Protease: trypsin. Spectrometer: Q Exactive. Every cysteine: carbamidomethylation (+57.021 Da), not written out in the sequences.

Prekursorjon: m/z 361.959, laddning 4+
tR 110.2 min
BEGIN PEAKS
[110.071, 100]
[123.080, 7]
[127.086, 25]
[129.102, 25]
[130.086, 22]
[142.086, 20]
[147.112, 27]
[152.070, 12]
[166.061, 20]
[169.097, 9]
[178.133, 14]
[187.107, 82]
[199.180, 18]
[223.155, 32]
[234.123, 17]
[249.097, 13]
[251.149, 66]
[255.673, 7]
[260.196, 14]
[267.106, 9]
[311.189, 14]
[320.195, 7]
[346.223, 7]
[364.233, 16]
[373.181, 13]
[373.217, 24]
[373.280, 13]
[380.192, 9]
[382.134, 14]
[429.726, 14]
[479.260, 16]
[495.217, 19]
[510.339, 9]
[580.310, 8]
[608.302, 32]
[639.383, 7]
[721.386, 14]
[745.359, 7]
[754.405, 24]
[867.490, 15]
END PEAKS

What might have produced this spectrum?
DVLHLLDEHLLK
Conf.: very strong, 99%

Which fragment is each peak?
110.071 imm H, 129.102 y1-H2O, 130.086 y1-NH3, 147.112 y1, 187.107 a2, 223.155 int LH-CO, 249.097 int EH-H2O, 251.149 int LH, 255.673 y4^2, 260.196 y2, 267.106 int EH, 311.189 y5-H2O^2, 320.195 y5^2, 364.233 int LHL, 373.217 y9^3, 373.280 y3, 380.192 int EHL, 382.134 int DEH, 479.260 int HLLD, 495.217 int LDEH, 510.339 y4, 639.383 y5, 754.405 y6, 867.490 y7

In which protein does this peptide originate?
YWHAB_Q_Z (MEDL_691, A0A8S3PR18), residues 103 to 114.

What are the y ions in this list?
y1, y2, y3, y4, y5, y6, y7 and y9.

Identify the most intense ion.
The peak at m/z 110.071 comes from imm H, that is, the immonium ion of histidine.